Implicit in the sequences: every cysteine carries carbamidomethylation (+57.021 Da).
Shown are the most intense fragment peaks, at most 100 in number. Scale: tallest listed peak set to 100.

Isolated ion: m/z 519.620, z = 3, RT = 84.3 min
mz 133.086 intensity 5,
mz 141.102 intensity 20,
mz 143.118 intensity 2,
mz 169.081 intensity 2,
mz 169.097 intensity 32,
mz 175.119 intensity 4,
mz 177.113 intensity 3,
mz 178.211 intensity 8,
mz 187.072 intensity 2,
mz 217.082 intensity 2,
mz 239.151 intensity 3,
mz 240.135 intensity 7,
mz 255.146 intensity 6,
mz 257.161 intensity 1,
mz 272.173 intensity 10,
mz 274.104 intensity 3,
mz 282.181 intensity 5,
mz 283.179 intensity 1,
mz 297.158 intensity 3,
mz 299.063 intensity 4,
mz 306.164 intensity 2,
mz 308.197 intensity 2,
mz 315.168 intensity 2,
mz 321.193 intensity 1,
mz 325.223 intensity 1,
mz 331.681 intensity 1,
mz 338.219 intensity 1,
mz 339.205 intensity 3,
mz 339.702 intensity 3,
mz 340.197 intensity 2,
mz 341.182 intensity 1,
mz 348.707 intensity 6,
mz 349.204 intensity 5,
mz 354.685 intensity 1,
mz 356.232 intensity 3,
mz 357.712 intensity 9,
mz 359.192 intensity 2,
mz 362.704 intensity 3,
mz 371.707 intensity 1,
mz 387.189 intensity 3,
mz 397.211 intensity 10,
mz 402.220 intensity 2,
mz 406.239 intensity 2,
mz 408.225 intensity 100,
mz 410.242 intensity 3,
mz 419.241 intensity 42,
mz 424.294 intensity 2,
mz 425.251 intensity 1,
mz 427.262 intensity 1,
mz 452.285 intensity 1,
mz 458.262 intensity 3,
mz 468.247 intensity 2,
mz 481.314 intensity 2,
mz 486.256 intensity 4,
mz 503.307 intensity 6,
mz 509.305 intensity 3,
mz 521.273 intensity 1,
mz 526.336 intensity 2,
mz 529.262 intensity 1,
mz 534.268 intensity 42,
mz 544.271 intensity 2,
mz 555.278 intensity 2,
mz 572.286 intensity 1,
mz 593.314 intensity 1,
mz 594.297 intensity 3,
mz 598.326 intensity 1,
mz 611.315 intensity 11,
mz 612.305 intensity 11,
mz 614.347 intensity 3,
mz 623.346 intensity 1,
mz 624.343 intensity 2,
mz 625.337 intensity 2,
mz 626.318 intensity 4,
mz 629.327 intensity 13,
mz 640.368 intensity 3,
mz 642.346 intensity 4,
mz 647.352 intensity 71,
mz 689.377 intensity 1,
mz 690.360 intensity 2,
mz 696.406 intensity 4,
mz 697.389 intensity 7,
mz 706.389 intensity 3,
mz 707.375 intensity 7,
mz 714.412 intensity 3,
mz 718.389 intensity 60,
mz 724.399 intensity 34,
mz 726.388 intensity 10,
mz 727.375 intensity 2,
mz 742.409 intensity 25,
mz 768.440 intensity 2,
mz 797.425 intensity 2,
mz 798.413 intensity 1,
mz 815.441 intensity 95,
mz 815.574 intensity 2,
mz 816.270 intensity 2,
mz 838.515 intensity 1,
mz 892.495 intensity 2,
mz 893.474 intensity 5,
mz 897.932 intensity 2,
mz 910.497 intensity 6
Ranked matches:
1) QKVSEGLPALDFPR 99%
Mods: none
Bonds covered: 10 of 13
Protein match: Complement component C9 (C9, F7GRY2)
Residues: 546-559
Protein's organism: Macaca mulatta
Order taken from the database: Q1-K2, S4-G6
Peak labels: 408.225 y7++; 815.441 y7; 647.352 y5; 718.389 y6; 419.241 y3; 534.268 y4; 724.399 b7-H2O; 169.097 int(PA); 742.409 b7; 141.102 int(PA-CO); 629.327 b6; 612.305 b6-NH3; 611.315 b6-H2O; 272.173 y2; 397.211 int(EGLP); 240.135 b2-NH3; 910.497 b9; 255.146 y2-NH3; 282.181 int(LPA); 893.474 b9-NH3; 175.119 y1; 339.205 b3-NH3; 387.189 int(SEGL); 362.704 b7-H2O++; 706.389 y13-NH3++; 356.232 b3; 714.412 a7; 239.151 b2-H2O; 274.104 int(SEG); 892.495 b9-H2O; 315.168 b6++; 187.072 int(EG); 797.425 y7-H2O; 555.278 b5-NH3; 217.082 int(SE); 306.164 b6-H2O++; 798.413 y7-NH3; 257.161 b2; 425.251 b4-H2O; 338.219 b3-H2O; 371.707 b7++

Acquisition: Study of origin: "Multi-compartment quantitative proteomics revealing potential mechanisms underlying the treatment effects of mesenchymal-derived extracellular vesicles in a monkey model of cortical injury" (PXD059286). Sample species: Macaca mulatta. Aged female rhesus monkeys received a cortical injury to the hand area of primary motor cortex and were given intravenous vehicle (PBS) or mesenchymal stromal cell-derived extracellular vesicles; brain tissue, CSF and plasma proteomes were profiled over time. These runs are depleted plasma collected 14 days after injury, before the second infusion, from six monkeys. Recorded for this sample: material: depleted plasma; health: cortical injury of primary motor cortex; time: 14 days after injury (before second infusion). Digestion of the proteins employed trypsin. The instrument in this experiment was Orbitrap Fusion Lumos; ions were fragmented by HCD.